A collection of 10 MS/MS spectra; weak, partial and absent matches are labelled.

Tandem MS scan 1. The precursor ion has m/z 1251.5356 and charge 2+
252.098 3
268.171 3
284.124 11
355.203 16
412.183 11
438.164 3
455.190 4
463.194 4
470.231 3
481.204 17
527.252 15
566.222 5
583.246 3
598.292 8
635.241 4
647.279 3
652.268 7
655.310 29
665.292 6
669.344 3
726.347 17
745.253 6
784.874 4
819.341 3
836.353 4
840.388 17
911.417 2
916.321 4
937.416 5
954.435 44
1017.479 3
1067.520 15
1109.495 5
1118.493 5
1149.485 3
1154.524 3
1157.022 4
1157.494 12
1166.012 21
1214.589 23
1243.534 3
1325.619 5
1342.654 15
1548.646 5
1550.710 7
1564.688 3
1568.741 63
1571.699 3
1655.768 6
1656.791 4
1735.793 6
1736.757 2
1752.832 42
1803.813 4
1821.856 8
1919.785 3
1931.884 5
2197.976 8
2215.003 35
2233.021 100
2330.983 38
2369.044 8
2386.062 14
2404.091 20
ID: GNPGEQS[Phospho]PSPEQFINNAGAGDSSR[Label:13C(6)]
Conf.: 0.99
Precursor error: +0.6 ppm; Intensity explained: 77%; Protein match: Centrosomal protein of 41 kDa (CEP41, Q9BYV8); Organism: Homo sapiens; Order taken from the database: G1-N2, P3-E5, P10-E11, S23-R24
Identified fragments:
2233.021	y22-H3PO4
1568.741	y15
954.435	y10
1752.832	y17
2330.983	y22
655.310	y7
1214.589	y12
1166.012	y22^2+
840.388	y9
726.347	y8
355.203	y3
1342.654	y13
527.252	y5
1067.520	y11
1157.494	y22-NH3^2+
412.183	internal PGEQ
284.124	internal PGE
1821.856	y18-H3PO4
598.292	y6
652.268	b7-H3PO4
1550.710	y15-H2O
1735.793	y17-NH3
1655.768	y16
1325.619	y13-NH3
937.416	y10-NH3
1548.646	b14
566.222	b6-NH3
455.190	b5
916.321	b9-H2O
836.353	b9-H3PO4
784.874	y15^2+
470.231	y4
583.246	b6
252.098	b3-NH3
268.171	y2
1564.688	b15-H3PO4
438.164	b5-NH3
911.417	y18-H3PO4^2+

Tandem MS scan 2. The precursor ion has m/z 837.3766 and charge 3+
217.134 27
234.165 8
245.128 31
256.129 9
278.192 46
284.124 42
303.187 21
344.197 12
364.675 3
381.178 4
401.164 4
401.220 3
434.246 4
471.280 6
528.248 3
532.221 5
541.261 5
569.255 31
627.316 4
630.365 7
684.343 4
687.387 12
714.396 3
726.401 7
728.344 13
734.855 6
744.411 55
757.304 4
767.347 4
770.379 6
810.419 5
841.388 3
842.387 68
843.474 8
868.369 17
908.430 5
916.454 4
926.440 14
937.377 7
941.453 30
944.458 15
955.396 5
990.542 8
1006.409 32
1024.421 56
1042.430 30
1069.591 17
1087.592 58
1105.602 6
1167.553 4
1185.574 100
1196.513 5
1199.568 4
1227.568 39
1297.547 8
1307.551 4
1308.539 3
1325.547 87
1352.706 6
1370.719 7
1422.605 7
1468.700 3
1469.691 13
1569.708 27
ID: R[Label:13C(6)]AS[Phospho]PAPSDSSPGEPFVGGPVSS[Phospho]PR[Label:13C(6)]
Conf.: 0.90
Other contenders: R[Label:13C(6)]AS[Phospho]PAPSDSSPGEPFVGGPVS[Phospho]SPR[Label:13C(6)] [0.10]
These differ only in where the modification sits.
Precursor error: +0.0 ppm; Intensity explained: 85%; Protein match: PH domain leucine-rich repeat-containing protein phosphatase 1 (PHLPP1, O60346); Organism: Homo sapiens; Order taken from the database: R1-A2, P4-A5, P6-D8, P11-G12, P19-V20, S21-S22, P23-R24
Identified fragments for the leading candidate:
1185.574	y11
1325.547	b13
842.387	y8
1087.592	y11-H3PO4
1024.421	b10-H2O
744.411	y8-H3PO4
278.192	y2
284.124	internal PGE
1227.568	b13-H3PO4
245.128	internal PF
569.255	b5
941.453	y9
1042.430	b10
217.134	internal PF-CO
303.187	b3-H3PO4
868.369	b8
944.458	b10-H3PO4
728.344	y6
687.387	y7-H3PO4
344.197	y7-H3PO4^2+
256.129	internal APS
234.165	b2
843.474	y9-H3PO4
1297.547	a13
990.542	y10-H3PO4
1422.605	b14
630.365	y6-H3PO4
1370.719	y14-H3PO4
937.377	b9-H2O
734.855	y14^2+
471.280	b5-H3PO4
532.221	y4
541.261	a5
955.396	b9
1196.513	b12
1307.551	b13-H2O
434.246	y4-H3PO4
1167.553	y11-H2O
627.316	internal PGEPFV
767.347	y7-H2O
381.178	internal PGEP
401.164	b3
364.675	y6^2+
401.220	internal PFVG
528.248	internal PGEPF
1468.700	y14

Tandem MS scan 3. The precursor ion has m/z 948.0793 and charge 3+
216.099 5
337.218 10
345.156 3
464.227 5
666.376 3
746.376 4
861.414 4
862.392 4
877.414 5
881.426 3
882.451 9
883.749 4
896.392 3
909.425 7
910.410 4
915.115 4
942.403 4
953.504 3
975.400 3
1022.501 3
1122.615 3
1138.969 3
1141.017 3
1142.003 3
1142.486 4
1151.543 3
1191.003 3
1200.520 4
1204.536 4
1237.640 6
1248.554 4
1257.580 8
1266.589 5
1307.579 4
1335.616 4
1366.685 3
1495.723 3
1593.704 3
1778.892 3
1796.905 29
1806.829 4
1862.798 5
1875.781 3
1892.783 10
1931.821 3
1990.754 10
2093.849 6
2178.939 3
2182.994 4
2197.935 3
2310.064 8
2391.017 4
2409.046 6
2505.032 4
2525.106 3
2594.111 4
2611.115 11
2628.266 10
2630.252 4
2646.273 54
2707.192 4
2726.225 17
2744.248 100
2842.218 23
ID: K[Label:2H(4)]SEDS[Phospho]LLR[Label:13C(6)]NSDEEES[Phospho]ASESELWK[Label:2H(4)]
Conf.: 0.65
Other contenders: K[Label:2H(4)]SEDSLLR[Label:13C(6)]NS[Phospho]DEEES[Phospho]ASESELWK[Label:2H(4)] [0.35]
These differ only in where the modification sits.
Protein match: Protein FRA10AC1 (FRA10AC1, Q70Z53); Organism: Homo sapiens
Identified fragments for the leading candidate:
2842.218	precursor
337.218	y2
882.451	y7
1237.640	b11-H3PO4
464.227	b4
1862.798	b16-H3PO4
2594.111	b22-H3PO4
942.403	precursor-NH3^3+
1335.616	b11
1141.017	y19-H3PO4^2+
1495.723	b13-H3PO4
1122.615	b10-H3PO4
1151.543	y10-H3PO4
2525.106	y21-H3PO4
1593.704	b13
666.376	y5
1022.501	y9-H3PO4
1366.685	b12-H3PO4
896.392	b15-H3PO4^2+

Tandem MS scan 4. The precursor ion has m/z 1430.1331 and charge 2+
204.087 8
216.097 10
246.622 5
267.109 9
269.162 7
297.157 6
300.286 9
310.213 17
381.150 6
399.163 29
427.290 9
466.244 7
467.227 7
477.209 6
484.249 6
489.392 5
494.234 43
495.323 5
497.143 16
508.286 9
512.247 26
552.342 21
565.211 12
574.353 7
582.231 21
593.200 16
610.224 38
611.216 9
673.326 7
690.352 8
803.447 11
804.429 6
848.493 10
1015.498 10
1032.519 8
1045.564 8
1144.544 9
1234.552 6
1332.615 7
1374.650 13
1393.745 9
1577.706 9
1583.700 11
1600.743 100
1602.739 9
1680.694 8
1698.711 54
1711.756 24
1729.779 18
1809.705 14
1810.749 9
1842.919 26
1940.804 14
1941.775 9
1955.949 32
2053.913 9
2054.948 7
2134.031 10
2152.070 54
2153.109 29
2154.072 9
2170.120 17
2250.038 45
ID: NTS[Phospho]NIPVILEPETEES[Phospho]ENEFYIK[Label:2H(4)]
Conf.: 0.80
Other contenders: NT[Phospho]SNIPVILEPETEES[Phospho]ENEFYIK[Label:2H(4)] [0.10]
These differ only in where the modification sits.
Protein match: Mis18-binding protein 1 (MIS18BP1, Q6P0N0); Organism: Homo sapiens
Identified fragments for the leading candidate:
1600.743	b14-NH3
1698.711	y13
2152.070	y18-H3PO4
2250.038	y18
610.224	b5
1955.949	y16-H3PO4
399.163	b4-H3PO4
512.247	b5-H3PO4
582.231	a5
552.342	internal PVILE
1729.779	b15-NH3
310.213	internal IPV
593.200	b5-NH3
497.143	b4
1940.804	y15
1809.705	y14-H2O
1374.650	y11-H3PO4
1015.498	b9-NH3
216.097	b2
427.290	y3
1810.749	y14-NH3
2053.913	y16
1144.544	b10-NH3
1680.694	y13-H2O
1032.519	b9
574.353	y4

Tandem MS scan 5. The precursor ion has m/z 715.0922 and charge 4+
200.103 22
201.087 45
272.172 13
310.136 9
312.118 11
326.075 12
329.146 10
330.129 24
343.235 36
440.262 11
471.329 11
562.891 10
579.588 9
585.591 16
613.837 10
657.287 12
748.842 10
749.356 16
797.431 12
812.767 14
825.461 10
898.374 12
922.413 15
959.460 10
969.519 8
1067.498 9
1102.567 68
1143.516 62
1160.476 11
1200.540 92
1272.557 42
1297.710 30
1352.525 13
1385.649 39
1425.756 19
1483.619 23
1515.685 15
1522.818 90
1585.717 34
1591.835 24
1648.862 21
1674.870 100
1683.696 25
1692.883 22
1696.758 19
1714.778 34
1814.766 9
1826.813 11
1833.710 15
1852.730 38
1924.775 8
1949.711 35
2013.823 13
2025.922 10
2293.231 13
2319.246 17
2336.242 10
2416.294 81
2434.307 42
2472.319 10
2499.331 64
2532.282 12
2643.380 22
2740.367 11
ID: SGT[Phospho]PPR[Label:13C(6)]QGSITS[Phospho]PQANEQSVTPQR[Label:13C(6)]R[Label:13C(6)]
Conf.: 0.45
Other contenders: S[Phospho]GTPPR[Label:13C(6)]QGSITS[Phospho]PQANEQSVTPQR[Label:13C(6)]R[Label:13C(6)] [0.35]
These differ only in where the modification sits.
Identified fragments for the leading candidate:
1522.818	y13
2434.307	y22-H3PO4
1385.649	y24^2+
1297.710	y11
1591.835	y14-H3PO4
1692.883	y15-H3PO4
1425.756	y12
2532.282	y22
326.075	b3
613.837	y10^2+
1067.498	b10
969.519	b10-H3PO4

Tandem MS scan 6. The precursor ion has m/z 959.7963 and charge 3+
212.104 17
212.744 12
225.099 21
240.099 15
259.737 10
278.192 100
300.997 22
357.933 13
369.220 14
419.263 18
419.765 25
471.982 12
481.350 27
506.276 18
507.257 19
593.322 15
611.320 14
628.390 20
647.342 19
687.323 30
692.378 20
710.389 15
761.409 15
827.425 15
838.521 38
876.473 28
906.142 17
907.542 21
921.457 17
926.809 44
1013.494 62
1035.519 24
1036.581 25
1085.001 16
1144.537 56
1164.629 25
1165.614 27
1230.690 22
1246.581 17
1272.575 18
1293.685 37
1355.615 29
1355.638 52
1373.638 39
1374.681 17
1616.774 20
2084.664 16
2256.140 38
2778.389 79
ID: SVISHSVTSDMQTIEQES[Phospho]PIM[Oxidation]AK[Label:2H(4)]PR[Label:13C(6)]
Conf.: 0.99
Precursor error: -0.8 ppm; Intensity explained: 59%; Protein match: ADP-ribosylation factor GTPase-activating protein 3 (ARFGAP3, Q9NP61); Organism: Homo sapiens; Order taken from the database: S1-S6, T8-D10, I14-S18, P19-I20, A22-K23, P24-R25
Identified fragments:
278.192	y2
1013.494	b10
1144.537	b11
1373.638	b13
2256.140	y20-H3PO4
838.521	y7
1293.685	y11-H3PO4
687.323	b13^2+
1355.615	b13-H2O
481.350	y4
1164.629	y10-H3PO4
1036.581	y9-H3PO4
419.765	y7^2+
1035.519	y18-H3PO4^2+
225.099	internal SH
907.542	y8-H3PO4
692.378	b7-H2O
628.390	y5
507.257	b10^2+
647.342	y11-H3PO4^2+
506.276	b5-H2O
1272.575	b12
710.389	b7
611.320	b6
369.220	b4-H2O

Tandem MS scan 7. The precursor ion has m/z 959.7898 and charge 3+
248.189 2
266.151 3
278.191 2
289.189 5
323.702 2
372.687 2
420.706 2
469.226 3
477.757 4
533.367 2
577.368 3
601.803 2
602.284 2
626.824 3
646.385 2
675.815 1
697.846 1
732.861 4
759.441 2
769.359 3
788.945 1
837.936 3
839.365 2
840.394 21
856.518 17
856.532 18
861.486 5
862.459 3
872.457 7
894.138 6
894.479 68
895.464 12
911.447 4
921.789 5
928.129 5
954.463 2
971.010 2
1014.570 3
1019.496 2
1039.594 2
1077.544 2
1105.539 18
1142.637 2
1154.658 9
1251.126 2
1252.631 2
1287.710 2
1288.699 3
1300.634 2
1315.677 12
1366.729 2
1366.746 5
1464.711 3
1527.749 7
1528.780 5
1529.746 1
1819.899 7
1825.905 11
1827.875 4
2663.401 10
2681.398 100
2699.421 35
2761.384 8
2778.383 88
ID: R[Label:13C(6)]DFTNEAPPAPLPDASAS[Phospho]PLS[Phospho]PHR[Label:13C(6)]R[Label:13C(6)]
Conf.: 0.80
Other contenders: R[Label:13C(6)]DFTNEAPPAPLPDAS[Phospho]ASPLS[Phospho]PHR[Label:13C(6)]R[Label:13C(6)] [0.10]
These differ only in where the modification sits.
Protein match: Myosin phosphatase Rho-interacting protein (MPRIP, Q6WCQ1); Organism: Homo sapiens
Identified fragments for the leading candidate:
840.394	b7
856.532	y7-H3PO4
1105.539	b10
1315.677	b12
1825.905	b18-H3PO4
1527.749	b14
289.189	y4^2+
732.861	y13-H3PO4^2+
477.757	y7^2+
577.368	y4
469.226	b8^2+
266.151	internal APP
769.359	b6
1464.711	y13-H3PO4
837.936	y15-H3PO4^2+
626.824	y11-H3PO4^2+
323.702	y5-H3PO4^2+
1077.544	a10
1252.631	y11-H3PO4
372.687	y5^2+
1300.634	y23^2+
1019.496	y18^2+
420.706	b7^2+
601.803	b11^2+
646.385	y5-H3PO4
675.815	y11^2+

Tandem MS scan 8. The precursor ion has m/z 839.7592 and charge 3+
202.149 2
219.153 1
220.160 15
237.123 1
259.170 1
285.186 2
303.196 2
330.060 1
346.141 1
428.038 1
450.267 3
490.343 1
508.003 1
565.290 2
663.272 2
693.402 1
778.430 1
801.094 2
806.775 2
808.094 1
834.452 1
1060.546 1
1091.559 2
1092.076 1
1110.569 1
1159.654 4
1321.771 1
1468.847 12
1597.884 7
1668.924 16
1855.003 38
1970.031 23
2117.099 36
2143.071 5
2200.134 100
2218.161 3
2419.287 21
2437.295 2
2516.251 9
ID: SK[Label:2H(4)]T[Phospho]FDWAEFR[Label:13C(6)]PIQQALAQER[Label:13C(6)]
Conf.: 0.80
Other contenders: S[Phospho]K[Label:2H(4)]TFDWAEFR[Label:13C(6)]PIQQALAQER[Label:13C(6)] [0.15]
These differ only in where the modification sits.
Protein match: Myosin phosphatase Rho-interacting protein (MPRIP, Q6WCQ1); Organism: Homo sapiens
Identified fragments for the leading candidate:
2200.134	y18-H3PO4
1855.003	y15
2117.099	y17
1970.031	y16
1668.924	y14
220.160	b2
1468.847	y12
1597.884	y13
1159.654	y10
450.267	b4-H3PO4
303.196	b3-H3PO4
202.149	b2-H2O
663.272	b5
565.290	b5-H3PO4
1321.771	y11
693.402	y6

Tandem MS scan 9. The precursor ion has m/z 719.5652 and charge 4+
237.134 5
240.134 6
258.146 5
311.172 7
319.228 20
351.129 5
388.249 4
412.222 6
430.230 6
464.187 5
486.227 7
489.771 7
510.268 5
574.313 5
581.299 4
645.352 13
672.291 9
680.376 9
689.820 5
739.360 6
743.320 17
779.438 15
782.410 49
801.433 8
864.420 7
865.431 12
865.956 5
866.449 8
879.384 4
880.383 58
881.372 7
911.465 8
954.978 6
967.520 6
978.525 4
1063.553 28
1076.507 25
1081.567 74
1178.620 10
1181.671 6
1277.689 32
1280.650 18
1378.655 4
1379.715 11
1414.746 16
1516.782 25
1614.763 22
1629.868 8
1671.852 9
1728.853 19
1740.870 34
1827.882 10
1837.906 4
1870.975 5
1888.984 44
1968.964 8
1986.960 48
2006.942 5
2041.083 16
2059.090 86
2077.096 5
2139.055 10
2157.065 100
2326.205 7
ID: unknown

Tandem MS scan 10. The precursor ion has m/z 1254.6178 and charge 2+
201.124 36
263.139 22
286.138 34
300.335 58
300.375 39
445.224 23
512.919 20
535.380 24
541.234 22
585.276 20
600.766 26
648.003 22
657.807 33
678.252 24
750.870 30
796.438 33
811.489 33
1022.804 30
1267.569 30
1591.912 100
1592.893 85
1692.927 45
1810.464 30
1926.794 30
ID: LM[Oxidation]SSS[Phospho]VDTPQQLQSVFESLIAK[Label:2H(4)]
Conf.: 0.15
Other contenders: LM[Oxidation]S[Phospho]SSVDTPQQLQSVFESLIAK[Label:2H(4)] [0.15]; LM[Oxidation]SS[Phospho]SVDTPQQLQSVFESLIAK[Label:2H(4)] [0.10]; LM[Oxidation]SSSVDT[Phospho]PQQLQSVFESLIAK[Label:2H(4)] [0.10]
These differ only in where the modification sits.
Identified fragments for the leading candidate:
1591.912	y14
1692.927	y15
811.489	y7
796.438	y14^2+
535.380	y5

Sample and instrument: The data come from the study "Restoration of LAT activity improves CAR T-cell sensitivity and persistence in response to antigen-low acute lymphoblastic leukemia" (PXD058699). Species: Homo sapiens. The proteins were cleaved with trypsin. MS/MS acquired on Q Exactive HF-X. Fragments with a clear isotope pattern were recalculated as singly charged ions.